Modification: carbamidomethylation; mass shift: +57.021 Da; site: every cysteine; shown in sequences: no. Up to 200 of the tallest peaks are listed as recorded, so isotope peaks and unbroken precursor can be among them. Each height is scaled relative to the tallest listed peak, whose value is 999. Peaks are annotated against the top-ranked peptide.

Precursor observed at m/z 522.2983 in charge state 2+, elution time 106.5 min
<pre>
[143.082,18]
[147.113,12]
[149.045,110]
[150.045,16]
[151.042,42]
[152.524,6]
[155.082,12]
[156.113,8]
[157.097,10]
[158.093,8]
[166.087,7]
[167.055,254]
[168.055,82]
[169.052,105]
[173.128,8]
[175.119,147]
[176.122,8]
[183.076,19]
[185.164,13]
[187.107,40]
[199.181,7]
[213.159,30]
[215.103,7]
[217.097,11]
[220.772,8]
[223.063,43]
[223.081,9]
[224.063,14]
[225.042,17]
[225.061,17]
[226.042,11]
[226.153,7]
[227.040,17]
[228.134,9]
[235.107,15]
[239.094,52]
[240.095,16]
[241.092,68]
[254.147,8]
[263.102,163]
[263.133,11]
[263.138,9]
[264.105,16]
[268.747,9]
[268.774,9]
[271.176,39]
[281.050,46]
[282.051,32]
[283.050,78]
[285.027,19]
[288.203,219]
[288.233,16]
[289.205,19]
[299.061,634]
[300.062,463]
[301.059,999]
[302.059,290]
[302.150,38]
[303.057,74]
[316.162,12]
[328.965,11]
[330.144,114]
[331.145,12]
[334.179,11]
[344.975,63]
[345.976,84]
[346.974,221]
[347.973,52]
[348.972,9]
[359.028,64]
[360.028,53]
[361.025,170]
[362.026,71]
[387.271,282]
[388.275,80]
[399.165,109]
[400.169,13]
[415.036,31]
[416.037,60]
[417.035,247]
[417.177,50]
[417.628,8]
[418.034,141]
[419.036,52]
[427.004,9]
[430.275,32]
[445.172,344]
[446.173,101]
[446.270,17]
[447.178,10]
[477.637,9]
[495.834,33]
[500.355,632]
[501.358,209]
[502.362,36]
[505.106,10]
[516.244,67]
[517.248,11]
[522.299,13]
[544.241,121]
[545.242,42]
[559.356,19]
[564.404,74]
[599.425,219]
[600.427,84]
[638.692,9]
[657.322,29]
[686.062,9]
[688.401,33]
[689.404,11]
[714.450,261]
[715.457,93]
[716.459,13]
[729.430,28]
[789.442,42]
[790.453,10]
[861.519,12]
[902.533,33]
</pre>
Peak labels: 155.082 a2 | 158.093 y1-NH3 | 175.119 y1 | 176.122 y1 iso1 | 183.076 b2 | 271.176 y2-NH3 | 288.203 y2 | 289.205 y2 iso1 | 302.150 a3 | 330.144 b3 | 331.145 b3 iso1 | 387.271 y3 | 388.275 y3 iso1 | 417.177 a4 | 445.172 b4 | 446.173 b4 iso1 | 447.178 b4 iso2 | 500.355 y4 | 501.358 y4 iso1 | 502.362 y4 iso2 | 516.244 a5 | 517.248 a5 iso1 | 522.299 p(2+) | 544.241 b5 | 545.242 b5 iso1 | 599.425 y5 | 600.427 y5 iso1 | 657.322 b6 | 714.450 y6 | 715.457 y6 iso1 | 716.459 y6 iso2 | 861.519 y7
Putative peptide: [-17.0265]-QAFDVLVLR
ID confidence: 0.99
Modified residues: cyclisation to pyroglutamate on the N-terminus
Formula: C49H78N12O13
Error: +0.9 ppm
Bond coverage: 7 of 8
Organism: Homo sapiens
Neutral mass: 1042.582 Da

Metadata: In terms of species, the sample is from Homo sapiens. Conditions of this sample: strain: NB4; material: cells; medium: RPMI-1640; method: label-free nanoLC-MS/MS, Q Exactive, Top10 HCD. Digestion enzyme: trypsin. Fragmented using HCD.